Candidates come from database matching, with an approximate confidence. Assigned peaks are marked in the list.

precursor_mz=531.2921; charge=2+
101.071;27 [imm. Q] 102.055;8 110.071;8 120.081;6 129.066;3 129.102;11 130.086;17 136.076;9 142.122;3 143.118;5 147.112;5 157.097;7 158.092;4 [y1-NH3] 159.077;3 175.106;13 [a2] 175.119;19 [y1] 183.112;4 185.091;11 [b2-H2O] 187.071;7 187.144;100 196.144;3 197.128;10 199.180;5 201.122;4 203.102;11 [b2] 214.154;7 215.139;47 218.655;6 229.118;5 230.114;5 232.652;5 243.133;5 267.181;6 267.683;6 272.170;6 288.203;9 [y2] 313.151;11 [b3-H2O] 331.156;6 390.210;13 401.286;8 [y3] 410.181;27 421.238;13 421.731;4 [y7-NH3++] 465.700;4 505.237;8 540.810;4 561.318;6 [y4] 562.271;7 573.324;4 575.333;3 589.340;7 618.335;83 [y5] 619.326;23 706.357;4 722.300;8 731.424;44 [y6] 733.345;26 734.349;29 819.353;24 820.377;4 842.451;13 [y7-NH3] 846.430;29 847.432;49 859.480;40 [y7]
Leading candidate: TTQIGC(cam)LLR
Certainty: near certain, 99%
Next best: none
Mods: carbamidomethylation on C6 | Formula: C44H80N14O14S | Monoisotopic mass: 1060.5699 Da | Share of listed intensity explained: 33% | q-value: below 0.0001 | Neutral mass: 1060.570 Da | Residues whose order the peaks leave open: none
Further peaks fit a co-eluting peptide: TLLDIDNTR [z=2] - b2 215.139, y3 390.210, y4 505.237, y6 733.345, y7 846.430

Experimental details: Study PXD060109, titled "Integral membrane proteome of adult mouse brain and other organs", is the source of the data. The sample comes from Mus musculus. Digest: trypsin.